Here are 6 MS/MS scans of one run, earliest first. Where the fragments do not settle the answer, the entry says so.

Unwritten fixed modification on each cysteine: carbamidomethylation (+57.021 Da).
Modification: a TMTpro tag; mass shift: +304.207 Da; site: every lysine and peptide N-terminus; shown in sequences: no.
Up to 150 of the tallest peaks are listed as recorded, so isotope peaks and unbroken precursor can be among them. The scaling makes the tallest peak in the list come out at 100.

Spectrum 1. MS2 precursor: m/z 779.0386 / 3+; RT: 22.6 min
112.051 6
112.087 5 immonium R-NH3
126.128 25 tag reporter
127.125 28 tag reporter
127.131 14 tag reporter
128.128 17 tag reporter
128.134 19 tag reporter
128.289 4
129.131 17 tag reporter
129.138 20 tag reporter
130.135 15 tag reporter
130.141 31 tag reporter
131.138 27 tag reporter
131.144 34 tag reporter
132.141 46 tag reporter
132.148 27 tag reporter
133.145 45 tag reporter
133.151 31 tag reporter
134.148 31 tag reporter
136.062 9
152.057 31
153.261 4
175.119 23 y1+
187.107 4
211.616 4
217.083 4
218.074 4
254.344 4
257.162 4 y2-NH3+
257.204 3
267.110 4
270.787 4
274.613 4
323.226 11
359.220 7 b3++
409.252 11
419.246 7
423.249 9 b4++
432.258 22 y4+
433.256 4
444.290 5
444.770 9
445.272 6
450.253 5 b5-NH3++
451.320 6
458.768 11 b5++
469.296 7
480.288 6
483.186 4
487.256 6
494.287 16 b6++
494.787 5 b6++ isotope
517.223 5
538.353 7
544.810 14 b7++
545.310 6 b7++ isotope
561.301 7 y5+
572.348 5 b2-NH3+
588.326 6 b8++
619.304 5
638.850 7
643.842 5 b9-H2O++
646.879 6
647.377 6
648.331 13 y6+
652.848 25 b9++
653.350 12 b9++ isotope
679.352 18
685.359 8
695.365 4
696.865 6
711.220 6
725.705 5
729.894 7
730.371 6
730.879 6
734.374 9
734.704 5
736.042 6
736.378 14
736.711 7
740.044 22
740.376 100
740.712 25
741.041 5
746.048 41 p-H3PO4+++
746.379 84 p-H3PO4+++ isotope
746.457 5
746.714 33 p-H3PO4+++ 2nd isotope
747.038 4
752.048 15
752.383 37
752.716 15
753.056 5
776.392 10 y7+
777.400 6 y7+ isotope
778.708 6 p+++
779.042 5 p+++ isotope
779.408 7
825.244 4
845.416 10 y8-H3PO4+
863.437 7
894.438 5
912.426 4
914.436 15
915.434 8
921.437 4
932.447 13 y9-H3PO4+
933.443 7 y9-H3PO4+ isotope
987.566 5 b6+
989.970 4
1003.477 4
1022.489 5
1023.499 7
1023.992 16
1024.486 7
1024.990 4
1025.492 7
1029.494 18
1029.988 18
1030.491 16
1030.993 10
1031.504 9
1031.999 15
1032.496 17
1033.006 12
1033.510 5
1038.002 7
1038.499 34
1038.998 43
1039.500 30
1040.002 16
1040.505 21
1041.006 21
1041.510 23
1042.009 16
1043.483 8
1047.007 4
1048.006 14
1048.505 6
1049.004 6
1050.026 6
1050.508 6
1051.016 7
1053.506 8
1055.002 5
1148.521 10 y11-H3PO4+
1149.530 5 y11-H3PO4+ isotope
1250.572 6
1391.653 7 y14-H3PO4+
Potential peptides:
* RQQQAATSESS(+79.97)QSEASVR isolated at M+1: 0.55
* RQQQAATSES(+79.97)SQSEASVR isolated at M+1: 0.45

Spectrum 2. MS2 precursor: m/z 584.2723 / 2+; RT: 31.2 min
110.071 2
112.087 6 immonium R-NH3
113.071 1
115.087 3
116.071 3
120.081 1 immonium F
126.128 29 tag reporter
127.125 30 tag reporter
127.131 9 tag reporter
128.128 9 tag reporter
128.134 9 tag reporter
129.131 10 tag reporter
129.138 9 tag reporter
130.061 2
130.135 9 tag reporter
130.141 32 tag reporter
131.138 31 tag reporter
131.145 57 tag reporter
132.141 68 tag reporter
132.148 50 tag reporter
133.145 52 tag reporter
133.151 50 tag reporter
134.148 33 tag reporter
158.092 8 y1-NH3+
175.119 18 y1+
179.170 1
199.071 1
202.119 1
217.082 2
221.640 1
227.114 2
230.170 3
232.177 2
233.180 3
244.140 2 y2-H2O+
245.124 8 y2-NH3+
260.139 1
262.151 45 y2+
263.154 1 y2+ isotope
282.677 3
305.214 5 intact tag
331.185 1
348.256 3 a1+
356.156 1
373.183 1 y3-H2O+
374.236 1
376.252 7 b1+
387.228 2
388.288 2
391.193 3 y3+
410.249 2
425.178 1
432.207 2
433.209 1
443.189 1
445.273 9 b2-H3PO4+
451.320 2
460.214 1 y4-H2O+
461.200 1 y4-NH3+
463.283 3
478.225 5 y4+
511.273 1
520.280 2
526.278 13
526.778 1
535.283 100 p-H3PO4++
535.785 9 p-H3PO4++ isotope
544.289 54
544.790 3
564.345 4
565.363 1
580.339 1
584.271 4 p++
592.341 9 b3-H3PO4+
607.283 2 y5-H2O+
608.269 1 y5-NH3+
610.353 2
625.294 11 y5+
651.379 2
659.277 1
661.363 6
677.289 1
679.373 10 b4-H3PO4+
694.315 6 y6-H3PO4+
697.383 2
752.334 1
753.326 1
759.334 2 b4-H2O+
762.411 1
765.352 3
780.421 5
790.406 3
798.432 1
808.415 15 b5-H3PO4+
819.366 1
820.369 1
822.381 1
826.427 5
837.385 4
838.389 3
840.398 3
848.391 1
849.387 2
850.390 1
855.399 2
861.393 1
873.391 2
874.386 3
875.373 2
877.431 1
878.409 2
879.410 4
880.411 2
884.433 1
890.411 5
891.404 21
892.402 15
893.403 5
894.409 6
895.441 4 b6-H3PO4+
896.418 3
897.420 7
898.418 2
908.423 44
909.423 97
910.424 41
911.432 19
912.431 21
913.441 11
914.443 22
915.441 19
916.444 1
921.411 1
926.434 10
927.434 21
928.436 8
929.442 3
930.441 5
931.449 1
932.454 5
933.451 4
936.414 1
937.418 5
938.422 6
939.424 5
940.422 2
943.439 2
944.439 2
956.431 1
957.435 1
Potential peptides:
* AS(+79.97)FSESR: 0.99

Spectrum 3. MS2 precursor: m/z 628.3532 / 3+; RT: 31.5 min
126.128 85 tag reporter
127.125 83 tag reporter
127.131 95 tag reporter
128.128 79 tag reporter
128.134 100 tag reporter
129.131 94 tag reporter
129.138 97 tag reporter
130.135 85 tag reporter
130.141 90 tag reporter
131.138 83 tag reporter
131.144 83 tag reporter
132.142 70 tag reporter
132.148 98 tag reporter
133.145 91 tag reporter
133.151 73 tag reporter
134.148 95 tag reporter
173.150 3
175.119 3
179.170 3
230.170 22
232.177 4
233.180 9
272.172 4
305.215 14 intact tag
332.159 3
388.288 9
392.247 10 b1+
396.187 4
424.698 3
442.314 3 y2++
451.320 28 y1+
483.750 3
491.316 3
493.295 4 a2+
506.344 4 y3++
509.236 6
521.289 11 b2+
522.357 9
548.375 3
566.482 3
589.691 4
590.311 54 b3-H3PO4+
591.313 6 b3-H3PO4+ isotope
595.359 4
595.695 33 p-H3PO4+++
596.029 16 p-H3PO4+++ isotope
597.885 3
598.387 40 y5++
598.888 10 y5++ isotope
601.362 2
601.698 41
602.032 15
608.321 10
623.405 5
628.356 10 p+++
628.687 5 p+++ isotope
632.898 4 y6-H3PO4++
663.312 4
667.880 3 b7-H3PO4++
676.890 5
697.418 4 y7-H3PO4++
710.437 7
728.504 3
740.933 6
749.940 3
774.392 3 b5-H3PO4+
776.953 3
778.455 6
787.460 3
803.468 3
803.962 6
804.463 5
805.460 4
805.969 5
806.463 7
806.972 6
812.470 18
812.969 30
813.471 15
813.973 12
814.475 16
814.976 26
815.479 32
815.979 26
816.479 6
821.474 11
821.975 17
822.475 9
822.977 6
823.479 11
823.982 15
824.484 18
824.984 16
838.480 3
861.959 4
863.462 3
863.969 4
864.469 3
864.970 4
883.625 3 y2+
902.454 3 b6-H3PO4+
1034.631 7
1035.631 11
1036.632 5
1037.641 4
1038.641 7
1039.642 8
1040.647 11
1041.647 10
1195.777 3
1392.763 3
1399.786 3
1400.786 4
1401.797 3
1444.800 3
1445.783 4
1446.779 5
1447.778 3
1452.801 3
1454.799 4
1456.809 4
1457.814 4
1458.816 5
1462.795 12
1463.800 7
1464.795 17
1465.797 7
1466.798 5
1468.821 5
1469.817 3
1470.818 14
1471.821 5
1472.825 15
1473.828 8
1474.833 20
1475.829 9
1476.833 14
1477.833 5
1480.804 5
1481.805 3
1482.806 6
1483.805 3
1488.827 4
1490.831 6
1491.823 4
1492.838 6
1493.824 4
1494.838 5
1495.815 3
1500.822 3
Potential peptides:
* SES(+79.97)PSQKK: 0.95

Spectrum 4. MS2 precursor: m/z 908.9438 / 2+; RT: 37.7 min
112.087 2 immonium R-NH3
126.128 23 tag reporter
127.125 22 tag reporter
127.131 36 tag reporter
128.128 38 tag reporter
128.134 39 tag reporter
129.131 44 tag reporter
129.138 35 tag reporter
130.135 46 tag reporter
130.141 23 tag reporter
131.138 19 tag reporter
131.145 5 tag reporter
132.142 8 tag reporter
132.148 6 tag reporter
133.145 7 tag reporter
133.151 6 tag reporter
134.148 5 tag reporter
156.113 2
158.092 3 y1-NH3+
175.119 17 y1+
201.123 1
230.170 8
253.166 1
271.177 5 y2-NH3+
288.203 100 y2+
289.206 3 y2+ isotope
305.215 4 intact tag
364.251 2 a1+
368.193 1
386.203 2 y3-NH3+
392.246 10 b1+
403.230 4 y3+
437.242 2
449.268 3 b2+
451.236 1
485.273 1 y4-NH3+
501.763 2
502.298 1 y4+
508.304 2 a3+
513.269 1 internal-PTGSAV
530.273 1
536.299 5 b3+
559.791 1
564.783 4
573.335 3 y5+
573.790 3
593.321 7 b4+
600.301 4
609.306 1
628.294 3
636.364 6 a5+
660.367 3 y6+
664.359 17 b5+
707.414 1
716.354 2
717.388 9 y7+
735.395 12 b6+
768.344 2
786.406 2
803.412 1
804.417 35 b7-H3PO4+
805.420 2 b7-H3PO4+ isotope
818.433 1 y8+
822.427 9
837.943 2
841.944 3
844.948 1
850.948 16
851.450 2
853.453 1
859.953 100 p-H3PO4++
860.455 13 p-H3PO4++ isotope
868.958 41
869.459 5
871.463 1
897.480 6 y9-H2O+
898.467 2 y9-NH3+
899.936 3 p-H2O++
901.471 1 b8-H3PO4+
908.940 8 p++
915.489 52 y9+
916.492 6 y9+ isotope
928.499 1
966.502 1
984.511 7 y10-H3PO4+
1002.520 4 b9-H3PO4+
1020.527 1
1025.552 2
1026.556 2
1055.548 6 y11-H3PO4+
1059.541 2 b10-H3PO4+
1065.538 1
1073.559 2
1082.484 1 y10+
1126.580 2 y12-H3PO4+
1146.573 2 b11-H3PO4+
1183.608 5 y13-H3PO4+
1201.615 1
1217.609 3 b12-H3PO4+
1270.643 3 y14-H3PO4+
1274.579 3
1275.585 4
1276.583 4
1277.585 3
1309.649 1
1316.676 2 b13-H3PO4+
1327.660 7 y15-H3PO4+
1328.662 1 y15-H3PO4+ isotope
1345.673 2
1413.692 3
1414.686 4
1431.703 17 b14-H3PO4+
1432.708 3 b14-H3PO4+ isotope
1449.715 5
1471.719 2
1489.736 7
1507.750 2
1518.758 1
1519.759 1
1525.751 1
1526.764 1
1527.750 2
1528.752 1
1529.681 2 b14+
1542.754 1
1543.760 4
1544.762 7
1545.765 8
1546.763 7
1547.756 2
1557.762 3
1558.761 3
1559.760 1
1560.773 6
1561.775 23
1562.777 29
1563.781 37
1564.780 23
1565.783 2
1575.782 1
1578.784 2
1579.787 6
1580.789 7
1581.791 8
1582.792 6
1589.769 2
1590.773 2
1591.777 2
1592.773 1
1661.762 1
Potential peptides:
* SGSGAAS(+79.97)PTGSAVDIR: 0.99

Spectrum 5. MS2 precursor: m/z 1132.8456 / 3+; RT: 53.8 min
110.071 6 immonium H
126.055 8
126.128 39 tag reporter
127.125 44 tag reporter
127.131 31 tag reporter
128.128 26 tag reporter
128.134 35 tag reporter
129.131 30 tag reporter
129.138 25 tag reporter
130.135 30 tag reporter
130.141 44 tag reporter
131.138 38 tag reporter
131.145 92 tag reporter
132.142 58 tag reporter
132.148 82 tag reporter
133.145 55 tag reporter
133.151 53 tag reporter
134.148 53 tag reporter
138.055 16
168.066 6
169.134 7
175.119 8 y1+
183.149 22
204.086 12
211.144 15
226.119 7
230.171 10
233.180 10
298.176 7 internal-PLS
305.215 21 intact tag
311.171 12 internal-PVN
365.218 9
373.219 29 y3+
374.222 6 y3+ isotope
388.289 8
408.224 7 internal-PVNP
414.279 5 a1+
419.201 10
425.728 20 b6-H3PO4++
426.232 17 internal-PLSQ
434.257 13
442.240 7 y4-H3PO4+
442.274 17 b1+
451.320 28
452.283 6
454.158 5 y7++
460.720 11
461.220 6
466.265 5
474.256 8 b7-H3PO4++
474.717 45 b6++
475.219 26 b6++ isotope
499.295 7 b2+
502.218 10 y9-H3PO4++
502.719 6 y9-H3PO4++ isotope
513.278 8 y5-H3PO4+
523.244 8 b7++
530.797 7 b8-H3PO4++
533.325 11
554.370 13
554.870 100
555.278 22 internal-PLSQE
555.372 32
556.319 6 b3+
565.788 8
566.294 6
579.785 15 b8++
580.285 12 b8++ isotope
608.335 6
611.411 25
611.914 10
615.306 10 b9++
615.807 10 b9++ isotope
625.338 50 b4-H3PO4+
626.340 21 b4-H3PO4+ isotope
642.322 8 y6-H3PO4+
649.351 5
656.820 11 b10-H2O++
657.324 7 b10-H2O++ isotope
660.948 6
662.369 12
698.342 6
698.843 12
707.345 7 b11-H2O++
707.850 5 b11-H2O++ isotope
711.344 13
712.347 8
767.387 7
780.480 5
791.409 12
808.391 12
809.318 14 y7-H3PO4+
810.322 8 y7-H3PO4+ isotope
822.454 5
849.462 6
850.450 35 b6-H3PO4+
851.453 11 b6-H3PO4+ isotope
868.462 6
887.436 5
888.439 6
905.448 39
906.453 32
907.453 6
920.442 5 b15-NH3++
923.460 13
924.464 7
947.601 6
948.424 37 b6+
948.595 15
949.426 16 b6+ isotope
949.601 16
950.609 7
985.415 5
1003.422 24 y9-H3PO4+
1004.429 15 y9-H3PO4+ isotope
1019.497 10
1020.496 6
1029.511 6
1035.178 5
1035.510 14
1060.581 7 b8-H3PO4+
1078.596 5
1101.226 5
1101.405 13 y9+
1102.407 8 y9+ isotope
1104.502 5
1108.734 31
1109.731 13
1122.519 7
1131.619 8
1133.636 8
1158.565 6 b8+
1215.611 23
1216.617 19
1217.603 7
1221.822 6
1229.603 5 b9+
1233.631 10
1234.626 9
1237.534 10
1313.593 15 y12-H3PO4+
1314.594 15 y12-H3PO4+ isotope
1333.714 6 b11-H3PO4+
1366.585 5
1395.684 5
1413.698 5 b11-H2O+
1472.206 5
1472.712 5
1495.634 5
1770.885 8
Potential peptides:
* HGGS(+79.97)PQPLATTPLSQEPVNPPS(+79.97)EAS(+79.97)PTR: 0.95

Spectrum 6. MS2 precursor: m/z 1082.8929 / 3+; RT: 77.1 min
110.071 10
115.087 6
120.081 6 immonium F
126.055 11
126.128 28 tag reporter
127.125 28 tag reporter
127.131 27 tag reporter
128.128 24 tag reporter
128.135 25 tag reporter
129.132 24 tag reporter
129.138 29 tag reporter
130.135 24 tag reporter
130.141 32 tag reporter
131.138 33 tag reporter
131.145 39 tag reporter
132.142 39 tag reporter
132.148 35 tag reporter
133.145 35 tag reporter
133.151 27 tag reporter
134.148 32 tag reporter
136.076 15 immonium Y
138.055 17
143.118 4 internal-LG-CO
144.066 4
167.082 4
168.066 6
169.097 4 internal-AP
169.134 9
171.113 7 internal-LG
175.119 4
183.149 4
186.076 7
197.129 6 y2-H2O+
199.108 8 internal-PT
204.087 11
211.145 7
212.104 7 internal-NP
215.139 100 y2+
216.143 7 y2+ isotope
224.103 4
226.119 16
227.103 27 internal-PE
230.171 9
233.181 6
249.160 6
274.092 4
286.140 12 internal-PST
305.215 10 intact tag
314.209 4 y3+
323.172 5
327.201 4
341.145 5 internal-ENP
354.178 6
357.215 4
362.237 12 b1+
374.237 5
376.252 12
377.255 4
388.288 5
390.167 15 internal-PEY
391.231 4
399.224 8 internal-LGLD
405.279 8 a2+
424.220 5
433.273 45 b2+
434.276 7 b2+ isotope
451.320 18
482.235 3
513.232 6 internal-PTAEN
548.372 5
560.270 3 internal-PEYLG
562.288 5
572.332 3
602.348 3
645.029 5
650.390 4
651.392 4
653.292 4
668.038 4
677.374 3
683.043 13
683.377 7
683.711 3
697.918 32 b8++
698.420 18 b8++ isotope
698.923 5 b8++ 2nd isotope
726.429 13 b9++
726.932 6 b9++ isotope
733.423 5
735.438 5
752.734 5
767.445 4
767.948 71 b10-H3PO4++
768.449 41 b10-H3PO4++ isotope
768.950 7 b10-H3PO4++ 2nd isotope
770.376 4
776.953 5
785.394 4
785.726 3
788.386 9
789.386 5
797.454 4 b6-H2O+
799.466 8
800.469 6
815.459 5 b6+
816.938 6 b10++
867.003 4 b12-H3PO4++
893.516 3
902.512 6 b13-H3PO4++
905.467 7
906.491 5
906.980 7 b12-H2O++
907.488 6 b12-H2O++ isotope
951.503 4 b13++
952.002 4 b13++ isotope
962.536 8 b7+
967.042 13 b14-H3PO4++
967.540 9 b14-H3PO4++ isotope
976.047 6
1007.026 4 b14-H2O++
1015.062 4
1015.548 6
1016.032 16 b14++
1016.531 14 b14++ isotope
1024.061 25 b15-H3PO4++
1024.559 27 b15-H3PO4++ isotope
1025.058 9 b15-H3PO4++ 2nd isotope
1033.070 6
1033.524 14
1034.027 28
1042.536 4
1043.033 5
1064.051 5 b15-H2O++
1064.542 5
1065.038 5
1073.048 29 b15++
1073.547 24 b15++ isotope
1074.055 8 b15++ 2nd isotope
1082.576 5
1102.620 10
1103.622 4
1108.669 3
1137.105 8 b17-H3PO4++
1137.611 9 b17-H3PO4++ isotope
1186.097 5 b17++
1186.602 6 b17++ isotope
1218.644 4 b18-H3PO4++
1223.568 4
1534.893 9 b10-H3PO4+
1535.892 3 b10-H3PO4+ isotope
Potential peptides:
* GAPPSTFKGT(+79.97)PTAENPEYLGLDVPV isolated at M+1: 0.99

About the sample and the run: The sample was obtained from Homo sapiens. Protein digestion was performed with trypsin. Fragmentation was carried out by HCD, with Orbitrap Exploris 480 as the instrument.